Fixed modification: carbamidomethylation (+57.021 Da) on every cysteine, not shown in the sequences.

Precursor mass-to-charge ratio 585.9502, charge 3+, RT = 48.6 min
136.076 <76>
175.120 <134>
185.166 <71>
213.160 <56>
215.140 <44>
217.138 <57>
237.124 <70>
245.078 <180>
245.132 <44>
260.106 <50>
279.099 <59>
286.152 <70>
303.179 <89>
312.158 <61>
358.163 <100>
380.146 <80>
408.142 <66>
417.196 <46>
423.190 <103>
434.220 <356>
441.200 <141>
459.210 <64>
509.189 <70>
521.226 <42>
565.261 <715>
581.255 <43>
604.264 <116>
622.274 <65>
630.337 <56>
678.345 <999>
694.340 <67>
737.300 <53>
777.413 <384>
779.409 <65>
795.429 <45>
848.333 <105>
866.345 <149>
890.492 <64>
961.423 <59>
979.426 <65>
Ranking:
#1 EDITYDELVLMMQR, 99%
Chemical formula: C75H122N18O26S2
Precursor mass error: +3.9 ppm
Species: Homo sapiens
Measured neutral mass: 1754.829 Da
What each peak is: 136.076 imm(Y), 175.120 y1, 185.166 int LV-28, 213.160 int LV, 215.140 int IT, 217.138 int LM-28, 245.078 b2, 245.132 int LM, 260.106 int MQ, 279.099 int YD, 286.152 y2-17, 303.179 y2, 358.163 b3, 380.146 int TYD, 408.142 int YDE, 417.196 y3-17, 434.220 y3, 441.200 b4-18, 459.210 b4, 509.189 int TYDE, 521.226 int YDEL, 565.261 y4, 604.264 b5-18, 622.274 b5, 678.345 y5, 737.300 b6, 777.413 y6, 848.333 b7-18, 866.345 b7, 890.492 y7, 961.423 b8-18, 979.426 b8

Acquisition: Sampled organism(s): Homo sapiens. Fragmented using HCD.